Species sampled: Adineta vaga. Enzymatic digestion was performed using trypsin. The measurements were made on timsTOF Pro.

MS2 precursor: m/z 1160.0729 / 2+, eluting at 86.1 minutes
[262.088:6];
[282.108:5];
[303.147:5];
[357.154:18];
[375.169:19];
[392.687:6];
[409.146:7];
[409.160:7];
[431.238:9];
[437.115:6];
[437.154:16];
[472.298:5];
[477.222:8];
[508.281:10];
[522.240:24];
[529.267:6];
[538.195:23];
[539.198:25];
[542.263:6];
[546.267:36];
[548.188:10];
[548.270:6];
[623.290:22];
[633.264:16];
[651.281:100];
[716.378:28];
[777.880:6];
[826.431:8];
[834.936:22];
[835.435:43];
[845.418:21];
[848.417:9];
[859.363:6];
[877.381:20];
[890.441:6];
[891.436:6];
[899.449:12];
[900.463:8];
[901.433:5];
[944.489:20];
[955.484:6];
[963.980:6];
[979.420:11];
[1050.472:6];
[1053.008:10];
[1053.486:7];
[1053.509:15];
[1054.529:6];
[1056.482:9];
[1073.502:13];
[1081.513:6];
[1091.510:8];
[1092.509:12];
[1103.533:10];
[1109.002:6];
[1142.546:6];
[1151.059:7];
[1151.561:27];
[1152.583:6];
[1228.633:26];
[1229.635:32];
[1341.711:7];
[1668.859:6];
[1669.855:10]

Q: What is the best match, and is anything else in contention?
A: ITC[Carbamidomethyl]FEPETIGNLVEGLDFHK [confident, 99%]

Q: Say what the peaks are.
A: 262.088 internal-TC[Carbamidomethyl]; 357.154 b3-H2O; 375.169 b3; 431.238 y3; 522.240 b4; 538.195 internal-TC[Carbamidomethyl]FE; 546.267 y4; 623.290 a5; 633.264 b5-H2O; 651.281 b5; 716.378 y6; 777.880 y14-NH3++; 826.431 y15-NH3++; 834.936 y15++; 835.435 y15++ isotope; 845.418 y7; 859.363 b7-H2O; 877.381 b7; 890.441 y16-H2O++; 899.449 y16++; 944.489 y8; 963.980 y17-H2O++; 1053.008 y18++; 1053.509 y18++ isotope; 1073.502 b9-H2O; 1091.510 b9; 1103.533 y19++; 1151.059 precursor-H2O++; 1151.561 precursor-NH3++; 1228.633 y11; 1229.635 y11 isotope; 1341.711 y12; 1668.859 y15; 1669.855 y15 isotope

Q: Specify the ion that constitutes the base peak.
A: Ion: b5. m/z: 651.281. Corresponds to the first 5 residues (ITCFE), charge 1+.

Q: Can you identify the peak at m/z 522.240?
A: The ion at m/z 522.240 is b4, corresponding to the first 4 residues (ITCF), charge 1+.

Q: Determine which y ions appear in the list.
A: y3, y4, y6, y7, y8, y11, y12, y15, y16, y18 and y19.